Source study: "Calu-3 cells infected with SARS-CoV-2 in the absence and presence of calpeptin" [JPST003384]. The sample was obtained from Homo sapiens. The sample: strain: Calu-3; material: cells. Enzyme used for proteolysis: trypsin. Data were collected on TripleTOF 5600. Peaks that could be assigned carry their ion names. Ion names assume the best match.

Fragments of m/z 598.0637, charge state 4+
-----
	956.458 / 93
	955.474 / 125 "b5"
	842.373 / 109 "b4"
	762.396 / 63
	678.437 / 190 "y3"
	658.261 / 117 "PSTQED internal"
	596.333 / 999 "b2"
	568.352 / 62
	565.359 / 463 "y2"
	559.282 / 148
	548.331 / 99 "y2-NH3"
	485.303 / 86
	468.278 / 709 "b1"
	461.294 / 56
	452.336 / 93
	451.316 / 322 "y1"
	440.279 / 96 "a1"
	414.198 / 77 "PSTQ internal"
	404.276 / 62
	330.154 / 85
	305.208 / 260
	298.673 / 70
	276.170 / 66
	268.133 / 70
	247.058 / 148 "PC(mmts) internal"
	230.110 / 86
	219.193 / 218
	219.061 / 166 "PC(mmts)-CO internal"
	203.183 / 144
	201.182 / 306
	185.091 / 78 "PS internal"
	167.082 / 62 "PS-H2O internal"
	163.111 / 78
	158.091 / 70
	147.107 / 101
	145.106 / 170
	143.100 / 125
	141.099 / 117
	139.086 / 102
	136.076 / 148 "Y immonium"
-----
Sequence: (itraq8)-YQPC(mmts)LPSTQEDVINK(itraq8), firm
Modifications: an iTRAQ 8-plex tag on the N-terminus, methylthio (MMTS) blocking on C4 and an iTRAQ 8-plex tag on K15
Calculated monoisotopic mass: 2388.2279 Da
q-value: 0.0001
From protein: Elongation factor G, mitochondrial (GFM1, Q96RP9)
Location: 720-734
Order not shown by the fragments: P3-C4, P6-V12